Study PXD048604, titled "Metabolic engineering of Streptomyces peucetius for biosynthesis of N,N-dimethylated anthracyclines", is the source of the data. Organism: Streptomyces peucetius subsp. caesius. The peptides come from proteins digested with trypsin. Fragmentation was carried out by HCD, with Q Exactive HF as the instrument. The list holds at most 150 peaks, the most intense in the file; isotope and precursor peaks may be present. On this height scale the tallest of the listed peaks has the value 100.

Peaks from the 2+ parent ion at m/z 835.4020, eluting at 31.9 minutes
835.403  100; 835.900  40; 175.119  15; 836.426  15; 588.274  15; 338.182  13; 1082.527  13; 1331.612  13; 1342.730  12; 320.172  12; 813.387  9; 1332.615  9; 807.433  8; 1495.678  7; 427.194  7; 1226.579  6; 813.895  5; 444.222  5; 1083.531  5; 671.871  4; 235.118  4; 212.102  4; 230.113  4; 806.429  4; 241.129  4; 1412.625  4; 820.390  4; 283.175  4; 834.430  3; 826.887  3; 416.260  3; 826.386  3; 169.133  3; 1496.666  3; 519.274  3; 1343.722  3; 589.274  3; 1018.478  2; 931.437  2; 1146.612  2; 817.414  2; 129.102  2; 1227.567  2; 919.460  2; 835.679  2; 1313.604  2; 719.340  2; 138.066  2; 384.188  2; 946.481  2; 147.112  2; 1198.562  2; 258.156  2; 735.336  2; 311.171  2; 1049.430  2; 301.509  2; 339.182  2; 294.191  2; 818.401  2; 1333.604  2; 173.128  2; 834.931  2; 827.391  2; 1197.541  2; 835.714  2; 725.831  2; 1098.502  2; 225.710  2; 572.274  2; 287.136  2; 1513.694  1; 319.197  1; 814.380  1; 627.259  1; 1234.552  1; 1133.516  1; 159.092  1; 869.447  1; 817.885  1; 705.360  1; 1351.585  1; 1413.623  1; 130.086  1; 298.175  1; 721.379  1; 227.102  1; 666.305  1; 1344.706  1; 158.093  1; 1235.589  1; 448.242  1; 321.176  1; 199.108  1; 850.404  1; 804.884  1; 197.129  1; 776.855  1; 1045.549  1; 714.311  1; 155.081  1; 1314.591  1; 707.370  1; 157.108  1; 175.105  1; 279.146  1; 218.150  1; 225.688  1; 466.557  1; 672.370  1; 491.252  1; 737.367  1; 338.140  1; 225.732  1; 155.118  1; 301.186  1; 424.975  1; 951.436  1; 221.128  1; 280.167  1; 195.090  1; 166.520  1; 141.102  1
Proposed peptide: TRNTDYVTFQPGDR
Confidence: near certain, 99%
Precursor mass error: +2.3 ppm
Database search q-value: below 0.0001
Peak assignments: 157.108: y1-H2O | 158.093: y1-NH3 | 175.119: y1 | 241.129: b2-NH3 | 258.156: b2 | 427.194: y4-NH3 | 444.222: y4 | 572.274: y5 | 588.274: b5 | 589.274: b5 M+1 | 719.340: y6 | 820.390: y7 | 826.386: parent-H2O^2 | 826.887: parent-H2O^2 M+1 | 827.391: parent-H2O^2 M+2 | 835.403: parent^2 | 835.900: parent^2 M+1 | 850.404: b7 | 919.460: y8 | 951.436: b8 | 1082.527: y9 | 1083.531: y9 M+1 | 1098.502: b9 | 1197.541: y10 | 1226.579: b10 | 1412.625: y12 | 1413.623: y12 M+1 | 1495.678: b13